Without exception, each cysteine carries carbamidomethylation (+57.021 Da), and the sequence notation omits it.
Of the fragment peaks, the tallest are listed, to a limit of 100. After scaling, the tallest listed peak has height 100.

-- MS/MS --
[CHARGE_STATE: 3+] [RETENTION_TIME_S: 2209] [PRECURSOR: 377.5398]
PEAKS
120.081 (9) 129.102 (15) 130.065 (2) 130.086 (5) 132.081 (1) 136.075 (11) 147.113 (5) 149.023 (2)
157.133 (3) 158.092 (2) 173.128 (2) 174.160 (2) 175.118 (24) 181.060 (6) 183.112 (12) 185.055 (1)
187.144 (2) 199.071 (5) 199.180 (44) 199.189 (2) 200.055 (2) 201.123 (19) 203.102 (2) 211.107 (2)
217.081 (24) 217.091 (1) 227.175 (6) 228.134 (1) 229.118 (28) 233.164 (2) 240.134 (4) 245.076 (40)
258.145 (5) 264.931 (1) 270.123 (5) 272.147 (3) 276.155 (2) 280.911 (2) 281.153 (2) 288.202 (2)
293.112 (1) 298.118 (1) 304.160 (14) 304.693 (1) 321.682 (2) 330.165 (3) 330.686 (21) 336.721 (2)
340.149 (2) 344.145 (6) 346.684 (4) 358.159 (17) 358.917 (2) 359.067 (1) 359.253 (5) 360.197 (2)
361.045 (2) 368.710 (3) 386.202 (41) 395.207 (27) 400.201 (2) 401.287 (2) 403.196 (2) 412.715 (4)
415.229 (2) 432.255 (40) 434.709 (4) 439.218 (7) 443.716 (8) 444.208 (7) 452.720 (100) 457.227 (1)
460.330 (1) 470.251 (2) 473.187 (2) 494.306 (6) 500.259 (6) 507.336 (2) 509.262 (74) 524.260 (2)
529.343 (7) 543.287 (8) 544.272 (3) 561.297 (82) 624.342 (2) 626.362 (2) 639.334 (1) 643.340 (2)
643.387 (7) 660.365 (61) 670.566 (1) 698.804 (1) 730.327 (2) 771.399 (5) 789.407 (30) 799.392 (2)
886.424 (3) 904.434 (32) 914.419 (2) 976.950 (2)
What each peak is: 158.092 [y1-NH3], 175.118 [y1], 199.180 [a2], 201.123 [int(LD-CO)], 217.081 [int(DE-CO)], 227.175 [b2], 229.118 [int(LD)], 240.134 [int(EK-H2O)], 245.076 [int(DE)], 258.145 [int(EK)], 272.147 [y4-H2O^2], 281.153 [y4^2], 304.160 [y2], 321.682 [y5-H2O^2], 330.686 [y5^2], 340.149 [int(LDE-H2O)], 344.145 [int(DEV)], 358.159 [int(LDE)], 386.202 [y6-H2O^2], 395.207 [y6^2], 415.229 [y3-NH3], 432.255 [y3], 443.716 [y7-H2O^2], 444.208 [y7-NH3^2], 452.720 [y7^2], 457.227 [int(LDEV)], 473.187 [int(DEVE)], 500.259 [y8-H2O^2], 509.262 [y8^2], 543.287 [y4-H2O], 544.272 [y4-NH3], 561.297 [y4], 643.340 [y5-NH3], 660.365 [y5], 771.399 [y6-H2O], 789.407 [y6], 886.424 [y7-H2O], 904.434 [y7]
Ranking:
  LLDEVEKER (very strong)
Molecular formula: C48H83N13O18 | Explained intensity: 80% | Backbone bonds with an ion: 8 of 8 | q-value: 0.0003 | Taxon: Candida albicans | Observed mass: 1129.598 Da | Order not shown by the fragments: none

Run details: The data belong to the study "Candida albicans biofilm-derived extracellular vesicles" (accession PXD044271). Species: Candida albicans. Sample details: strain: SC5314; material: biofilm-derived extracellular vesicles; medium: RPMI 1640 with HEPES; time: 48 h biofilm growth. The protease here was trypsin. Data acquired on Q Exactive HF.